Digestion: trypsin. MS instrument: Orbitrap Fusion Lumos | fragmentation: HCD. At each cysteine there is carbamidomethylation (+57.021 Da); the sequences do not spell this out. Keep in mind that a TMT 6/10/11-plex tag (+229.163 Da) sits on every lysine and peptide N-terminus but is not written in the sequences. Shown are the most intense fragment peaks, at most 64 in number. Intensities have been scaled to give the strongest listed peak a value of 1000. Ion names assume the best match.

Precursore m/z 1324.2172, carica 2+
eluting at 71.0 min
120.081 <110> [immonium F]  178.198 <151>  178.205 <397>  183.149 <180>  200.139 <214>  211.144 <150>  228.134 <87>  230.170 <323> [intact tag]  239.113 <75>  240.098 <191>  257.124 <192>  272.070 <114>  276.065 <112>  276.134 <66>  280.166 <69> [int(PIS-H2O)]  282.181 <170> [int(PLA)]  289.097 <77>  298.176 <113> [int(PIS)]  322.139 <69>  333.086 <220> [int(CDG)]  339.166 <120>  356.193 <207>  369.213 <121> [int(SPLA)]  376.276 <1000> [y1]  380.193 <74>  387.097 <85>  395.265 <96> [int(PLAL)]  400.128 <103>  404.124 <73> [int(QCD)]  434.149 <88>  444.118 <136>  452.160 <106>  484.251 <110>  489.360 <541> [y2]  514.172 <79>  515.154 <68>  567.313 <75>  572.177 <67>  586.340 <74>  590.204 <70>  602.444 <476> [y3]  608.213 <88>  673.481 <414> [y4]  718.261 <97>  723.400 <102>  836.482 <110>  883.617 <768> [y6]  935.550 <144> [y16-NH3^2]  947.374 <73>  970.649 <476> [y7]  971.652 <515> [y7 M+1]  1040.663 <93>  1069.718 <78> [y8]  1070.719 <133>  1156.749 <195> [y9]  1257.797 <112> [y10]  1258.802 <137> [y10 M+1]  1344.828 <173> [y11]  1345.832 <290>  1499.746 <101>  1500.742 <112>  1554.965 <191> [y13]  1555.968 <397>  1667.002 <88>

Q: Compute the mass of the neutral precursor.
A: 2646.420 Da; that is (m/z − 1.00728) times 2.

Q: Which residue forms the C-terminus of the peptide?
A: Lysine, symbol K.

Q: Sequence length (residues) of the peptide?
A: It has 20 residues.

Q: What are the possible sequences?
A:
- QQCDGFQPISTSVSPLALIK: probable, 90%

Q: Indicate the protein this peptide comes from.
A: Apolipoprotein B-100 (Apob, E9Q414), residues 210 to 229.

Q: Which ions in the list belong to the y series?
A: y1, y2, y3, y4, y6, y7, y8, y9, y10, y11 and y13.

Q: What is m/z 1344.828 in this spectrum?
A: Peak at m/z 1344.828, assigned y11: the last 11 residues (STSVSPLALIK), charge 1+.